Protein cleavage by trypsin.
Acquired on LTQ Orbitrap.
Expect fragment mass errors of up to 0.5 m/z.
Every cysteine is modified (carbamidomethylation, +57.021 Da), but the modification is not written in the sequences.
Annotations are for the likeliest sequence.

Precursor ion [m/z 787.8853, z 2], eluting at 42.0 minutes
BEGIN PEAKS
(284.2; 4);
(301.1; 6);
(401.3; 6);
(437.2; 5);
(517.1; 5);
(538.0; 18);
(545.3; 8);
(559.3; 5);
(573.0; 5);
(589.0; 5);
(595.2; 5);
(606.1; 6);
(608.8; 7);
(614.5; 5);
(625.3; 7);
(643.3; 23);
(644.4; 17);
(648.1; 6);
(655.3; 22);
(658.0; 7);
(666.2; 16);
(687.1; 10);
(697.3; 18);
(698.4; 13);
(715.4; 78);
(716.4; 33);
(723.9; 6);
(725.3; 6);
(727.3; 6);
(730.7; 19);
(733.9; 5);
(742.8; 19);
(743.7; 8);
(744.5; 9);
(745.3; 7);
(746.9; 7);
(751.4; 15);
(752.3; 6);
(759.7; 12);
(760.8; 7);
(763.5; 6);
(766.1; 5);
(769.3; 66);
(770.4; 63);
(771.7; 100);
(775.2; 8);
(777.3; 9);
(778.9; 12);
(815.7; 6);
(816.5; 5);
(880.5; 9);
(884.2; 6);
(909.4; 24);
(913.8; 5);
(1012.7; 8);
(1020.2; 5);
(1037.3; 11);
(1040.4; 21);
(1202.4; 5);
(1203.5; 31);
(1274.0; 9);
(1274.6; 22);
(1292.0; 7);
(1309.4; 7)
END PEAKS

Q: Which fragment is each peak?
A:
y10	1203.5
y8	909.4
y11	1274.6
y9	1040.4
y13^2+	730.7
b6	666.2
prec-18^2+	778.9
b9	1037.3
y12^2+	687.1
y7-17	777.3
b12	1309.4
b6-18	648.1
b3	301.1
y4	437.2

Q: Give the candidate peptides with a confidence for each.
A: NSVAYMDQQTGNLK(+6)
Probability correct: 99%
Alternative assignments: none